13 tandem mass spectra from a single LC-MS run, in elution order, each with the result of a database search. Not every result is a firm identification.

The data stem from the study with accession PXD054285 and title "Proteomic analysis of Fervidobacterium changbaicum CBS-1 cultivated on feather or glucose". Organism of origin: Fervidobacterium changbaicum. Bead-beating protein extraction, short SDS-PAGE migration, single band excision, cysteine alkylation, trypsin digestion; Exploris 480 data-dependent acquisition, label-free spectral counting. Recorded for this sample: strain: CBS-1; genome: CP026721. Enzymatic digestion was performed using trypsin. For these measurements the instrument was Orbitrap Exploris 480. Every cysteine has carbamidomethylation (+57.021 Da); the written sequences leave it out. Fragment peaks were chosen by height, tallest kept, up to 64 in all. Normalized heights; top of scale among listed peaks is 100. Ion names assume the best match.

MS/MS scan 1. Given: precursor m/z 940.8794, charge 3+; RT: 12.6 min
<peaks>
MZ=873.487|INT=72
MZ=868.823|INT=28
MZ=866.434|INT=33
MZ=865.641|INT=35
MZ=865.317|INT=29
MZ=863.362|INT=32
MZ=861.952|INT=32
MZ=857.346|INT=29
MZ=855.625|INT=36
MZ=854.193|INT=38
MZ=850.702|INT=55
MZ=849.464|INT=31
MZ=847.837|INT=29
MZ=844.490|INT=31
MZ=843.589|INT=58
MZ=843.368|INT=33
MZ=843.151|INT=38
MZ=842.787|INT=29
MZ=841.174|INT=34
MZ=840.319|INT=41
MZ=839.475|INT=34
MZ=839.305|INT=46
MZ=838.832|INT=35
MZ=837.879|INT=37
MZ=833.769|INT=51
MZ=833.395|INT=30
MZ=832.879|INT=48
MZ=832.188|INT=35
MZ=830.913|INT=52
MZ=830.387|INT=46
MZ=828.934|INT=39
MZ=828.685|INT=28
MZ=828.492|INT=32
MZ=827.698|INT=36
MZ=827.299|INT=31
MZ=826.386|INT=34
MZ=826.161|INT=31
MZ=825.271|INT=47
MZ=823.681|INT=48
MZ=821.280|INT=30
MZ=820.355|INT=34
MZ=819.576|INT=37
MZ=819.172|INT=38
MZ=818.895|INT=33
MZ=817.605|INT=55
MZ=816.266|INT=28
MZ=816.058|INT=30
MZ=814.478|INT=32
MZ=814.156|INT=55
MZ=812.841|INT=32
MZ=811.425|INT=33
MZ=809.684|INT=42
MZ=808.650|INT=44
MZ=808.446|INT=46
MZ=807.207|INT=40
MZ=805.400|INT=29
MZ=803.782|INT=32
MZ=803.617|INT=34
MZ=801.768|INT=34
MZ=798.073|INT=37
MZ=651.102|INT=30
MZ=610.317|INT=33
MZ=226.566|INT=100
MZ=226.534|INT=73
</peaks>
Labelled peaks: -
Rank 1: unknown

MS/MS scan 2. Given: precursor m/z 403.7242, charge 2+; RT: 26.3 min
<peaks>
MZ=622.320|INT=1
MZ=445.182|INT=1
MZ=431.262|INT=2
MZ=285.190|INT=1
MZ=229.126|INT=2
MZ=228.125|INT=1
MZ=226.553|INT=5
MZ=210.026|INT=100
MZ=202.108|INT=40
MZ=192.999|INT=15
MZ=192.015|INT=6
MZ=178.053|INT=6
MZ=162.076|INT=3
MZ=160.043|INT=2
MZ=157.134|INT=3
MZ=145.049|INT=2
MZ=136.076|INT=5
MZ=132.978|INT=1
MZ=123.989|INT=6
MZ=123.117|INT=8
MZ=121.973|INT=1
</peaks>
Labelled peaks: 622.320 = y5 | 229.126 = y4-H2O^2 | 157.134 = a2
Rank 1: AIFEAQK (weak)

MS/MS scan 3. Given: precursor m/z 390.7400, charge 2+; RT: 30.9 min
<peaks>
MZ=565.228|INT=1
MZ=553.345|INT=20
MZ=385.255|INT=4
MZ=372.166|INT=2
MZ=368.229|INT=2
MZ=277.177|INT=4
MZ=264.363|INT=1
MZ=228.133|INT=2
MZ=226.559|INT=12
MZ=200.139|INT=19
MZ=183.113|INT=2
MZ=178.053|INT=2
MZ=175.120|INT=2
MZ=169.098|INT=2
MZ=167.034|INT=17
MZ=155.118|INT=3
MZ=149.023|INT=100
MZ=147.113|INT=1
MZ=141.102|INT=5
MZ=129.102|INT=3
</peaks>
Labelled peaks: -
Rank 1: unassigned

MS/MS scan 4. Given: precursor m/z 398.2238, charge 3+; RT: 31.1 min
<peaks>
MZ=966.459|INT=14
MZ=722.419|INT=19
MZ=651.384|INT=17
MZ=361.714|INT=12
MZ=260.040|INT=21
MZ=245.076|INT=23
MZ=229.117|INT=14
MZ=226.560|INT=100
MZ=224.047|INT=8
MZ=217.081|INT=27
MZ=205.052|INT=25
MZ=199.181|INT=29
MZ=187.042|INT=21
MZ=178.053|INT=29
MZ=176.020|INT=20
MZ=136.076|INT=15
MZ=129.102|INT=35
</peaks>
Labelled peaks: 651.384 = y6 | 722.419 = y7 | 361.714 = y7^2 | 129.102 = y1-H2O | 199.181 = a2 | 136.076 = Imm-Y
Rank 1: ILDEAGYKVGK (weak)

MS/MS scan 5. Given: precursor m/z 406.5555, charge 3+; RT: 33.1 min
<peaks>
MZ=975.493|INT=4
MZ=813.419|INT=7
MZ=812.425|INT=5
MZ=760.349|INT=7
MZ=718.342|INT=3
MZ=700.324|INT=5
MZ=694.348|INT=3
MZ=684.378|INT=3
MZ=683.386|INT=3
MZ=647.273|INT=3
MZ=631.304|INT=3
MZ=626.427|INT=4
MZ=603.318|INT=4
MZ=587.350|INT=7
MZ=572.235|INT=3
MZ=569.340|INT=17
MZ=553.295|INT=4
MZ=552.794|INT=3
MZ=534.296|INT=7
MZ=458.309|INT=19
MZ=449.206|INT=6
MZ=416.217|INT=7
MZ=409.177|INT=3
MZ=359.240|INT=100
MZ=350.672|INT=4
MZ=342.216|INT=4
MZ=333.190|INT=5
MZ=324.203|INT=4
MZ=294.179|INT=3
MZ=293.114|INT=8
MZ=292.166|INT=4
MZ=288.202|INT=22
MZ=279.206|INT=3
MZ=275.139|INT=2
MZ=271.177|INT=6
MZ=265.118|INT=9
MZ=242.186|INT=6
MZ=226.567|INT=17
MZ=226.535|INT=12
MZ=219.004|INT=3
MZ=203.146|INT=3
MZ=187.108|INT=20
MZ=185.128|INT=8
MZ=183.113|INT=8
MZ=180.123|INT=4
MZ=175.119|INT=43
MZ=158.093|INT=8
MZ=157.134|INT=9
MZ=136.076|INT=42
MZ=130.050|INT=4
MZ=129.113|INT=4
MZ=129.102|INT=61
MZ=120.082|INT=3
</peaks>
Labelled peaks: -
Rank 1: none found

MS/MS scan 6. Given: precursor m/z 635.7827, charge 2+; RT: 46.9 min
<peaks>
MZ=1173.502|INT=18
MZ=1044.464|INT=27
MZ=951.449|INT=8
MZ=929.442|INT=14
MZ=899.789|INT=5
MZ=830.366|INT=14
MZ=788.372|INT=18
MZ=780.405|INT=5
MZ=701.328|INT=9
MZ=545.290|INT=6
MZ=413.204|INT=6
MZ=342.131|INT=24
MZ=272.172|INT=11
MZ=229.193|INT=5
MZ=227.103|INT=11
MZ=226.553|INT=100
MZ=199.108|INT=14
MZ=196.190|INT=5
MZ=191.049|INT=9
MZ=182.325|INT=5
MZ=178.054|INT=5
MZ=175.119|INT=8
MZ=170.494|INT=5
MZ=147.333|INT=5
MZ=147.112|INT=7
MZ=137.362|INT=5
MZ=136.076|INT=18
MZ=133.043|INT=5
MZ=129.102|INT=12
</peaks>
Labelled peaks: -
Rank 1: unknown

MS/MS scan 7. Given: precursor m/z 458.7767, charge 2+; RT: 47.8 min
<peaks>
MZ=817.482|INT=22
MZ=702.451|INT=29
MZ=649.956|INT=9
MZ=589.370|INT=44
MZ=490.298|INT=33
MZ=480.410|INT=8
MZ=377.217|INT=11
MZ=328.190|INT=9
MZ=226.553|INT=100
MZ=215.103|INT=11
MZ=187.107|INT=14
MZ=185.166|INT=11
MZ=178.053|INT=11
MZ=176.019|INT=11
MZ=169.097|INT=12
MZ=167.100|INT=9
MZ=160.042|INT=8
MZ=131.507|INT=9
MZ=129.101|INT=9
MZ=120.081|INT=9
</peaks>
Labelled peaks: 490.298 = y5 | 589.370 = y6 | 817.482 = y8 | 328.190 = b3 | 129.101 = y1-H2O | 377.217 = b8-NH3^2 | 185.166 = a2
Rank 1: VIDVGAKSK (weak) / VDIVGAKSK (very weak)
These differ by one swap of neighbours.

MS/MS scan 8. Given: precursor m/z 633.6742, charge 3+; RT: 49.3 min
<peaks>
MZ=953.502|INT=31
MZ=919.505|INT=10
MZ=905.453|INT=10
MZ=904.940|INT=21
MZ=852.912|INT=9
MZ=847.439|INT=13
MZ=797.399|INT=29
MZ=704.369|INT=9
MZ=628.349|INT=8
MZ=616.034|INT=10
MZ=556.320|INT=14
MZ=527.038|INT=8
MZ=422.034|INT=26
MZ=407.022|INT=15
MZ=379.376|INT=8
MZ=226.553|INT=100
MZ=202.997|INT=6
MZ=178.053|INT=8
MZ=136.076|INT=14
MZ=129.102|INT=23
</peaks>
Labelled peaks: 628.349 = y5 | 953.502 = y8 | 556.320 = b6 | 847.439 = b8 | 136.076 = Imm-Y
Rank 1: RIGGATYQVPVEVQEPR (strong)
Molecular formula: C83H135N25O26 | Theoretical neutral mass: 1898.0010 Da

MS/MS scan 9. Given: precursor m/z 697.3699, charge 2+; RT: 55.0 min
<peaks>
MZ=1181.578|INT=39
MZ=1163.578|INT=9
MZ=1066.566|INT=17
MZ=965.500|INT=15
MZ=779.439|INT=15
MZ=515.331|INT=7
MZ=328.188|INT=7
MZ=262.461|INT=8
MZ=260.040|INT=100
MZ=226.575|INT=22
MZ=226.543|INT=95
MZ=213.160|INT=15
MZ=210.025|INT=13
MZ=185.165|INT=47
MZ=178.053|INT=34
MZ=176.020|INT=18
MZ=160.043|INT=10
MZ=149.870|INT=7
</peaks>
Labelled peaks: -
Rank 1: unidentified

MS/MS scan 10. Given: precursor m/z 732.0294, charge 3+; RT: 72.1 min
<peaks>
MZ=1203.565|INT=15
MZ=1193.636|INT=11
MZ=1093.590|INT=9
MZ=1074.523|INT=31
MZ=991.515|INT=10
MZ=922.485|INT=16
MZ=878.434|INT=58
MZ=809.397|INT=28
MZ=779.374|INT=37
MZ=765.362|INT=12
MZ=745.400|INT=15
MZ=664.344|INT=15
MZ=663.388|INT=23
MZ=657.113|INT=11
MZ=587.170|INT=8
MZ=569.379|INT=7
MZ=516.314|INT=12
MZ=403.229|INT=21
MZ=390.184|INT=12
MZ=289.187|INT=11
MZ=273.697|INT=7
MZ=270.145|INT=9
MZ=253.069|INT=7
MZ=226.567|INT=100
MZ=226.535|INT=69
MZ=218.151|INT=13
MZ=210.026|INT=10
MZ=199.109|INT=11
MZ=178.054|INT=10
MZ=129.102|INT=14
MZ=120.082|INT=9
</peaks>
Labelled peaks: 878.434 = y7 | 991.515 = y8 | 1074.523 = b9 | 1203.565 = b10
Rank 1: LDRLM[Oxidation]ETQAEISAM[Oxidation]RNQR (weak)
Probable second peptide in the scan: TPATGIIPYM[Oxidation]VQR, charge 2, m/z 731.89; its peaks: 199.109 = b2 | 270.145 = b3 | 809.397 = y6 | 922.485 = y7 | 1193.636 = y10

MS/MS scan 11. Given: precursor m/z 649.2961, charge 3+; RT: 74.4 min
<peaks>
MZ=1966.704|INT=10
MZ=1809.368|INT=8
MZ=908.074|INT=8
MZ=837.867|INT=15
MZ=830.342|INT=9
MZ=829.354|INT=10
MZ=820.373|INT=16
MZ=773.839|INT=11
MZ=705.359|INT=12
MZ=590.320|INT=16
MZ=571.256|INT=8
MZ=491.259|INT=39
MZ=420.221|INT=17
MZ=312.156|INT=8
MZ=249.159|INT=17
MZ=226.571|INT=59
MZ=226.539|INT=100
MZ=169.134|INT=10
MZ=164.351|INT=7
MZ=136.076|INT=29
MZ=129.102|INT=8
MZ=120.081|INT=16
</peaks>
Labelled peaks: -
Rank 1: unidentified

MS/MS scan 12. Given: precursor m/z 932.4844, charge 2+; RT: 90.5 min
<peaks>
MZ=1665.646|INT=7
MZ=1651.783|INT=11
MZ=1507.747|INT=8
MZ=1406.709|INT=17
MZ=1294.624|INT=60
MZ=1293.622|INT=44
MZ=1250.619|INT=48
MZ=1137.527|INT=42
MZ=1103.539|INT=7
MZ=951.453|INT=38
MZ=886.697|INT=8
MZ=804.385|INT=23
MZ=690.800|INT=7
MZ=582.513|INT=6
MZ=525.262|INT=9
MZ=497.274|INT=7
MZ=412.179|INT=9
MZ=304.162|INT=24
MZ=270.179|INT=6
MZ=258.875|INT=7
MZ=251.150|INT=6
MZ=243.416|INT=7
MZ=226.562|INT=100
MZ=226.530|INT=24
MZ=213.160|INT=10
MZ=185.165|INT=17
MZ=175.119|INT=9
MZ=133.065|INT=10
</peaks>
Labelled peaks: 175.119 = y1 | 304.162 = y2 | 804.385 = y7 | 951.453 = y8 | 1137.527 = y9 | 1250.619 = y10 | 1406.709 = y12 | 1507.747 = y13 | 213.160 = b2 | 270.179 = b3 | 497.274 = b6-H2O | 185.165 = a2
Rank 1: LVGSTGVLWFGQSIDER (very strong)
Molecular formula: C84H130N22O26 | Theoretical neutral mass: 1862.9527 Da | From protein: Protein translocase subunit SecD (secD, A0ABX5QSF9) | Taxon: Fervidobacterium changbaicum

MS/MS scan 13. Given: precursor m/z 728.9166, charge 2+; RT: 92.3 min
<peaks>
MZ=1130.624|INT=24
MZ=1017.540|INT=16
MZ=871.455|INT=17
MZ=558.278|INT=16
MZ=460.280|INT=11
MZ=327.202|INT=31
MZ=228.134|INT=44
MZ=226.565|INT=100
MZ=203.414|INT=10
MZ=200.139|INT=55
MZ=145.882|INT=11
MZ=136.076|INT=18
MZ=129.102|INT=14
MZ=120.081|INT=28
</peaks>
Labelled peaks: 460.280 = y4 | 1017.540 = y9 | 1130.624 = y10 | 228.134 = b2 | 327.202 = b3 | 129.102 = y1-H2O | 200.139 = a2
Rank 1: NLVLSDEIIEAIK (strong)
Molecular formula: C65H113N15O22 | Theoretical neutral mass: 1455.8185 Da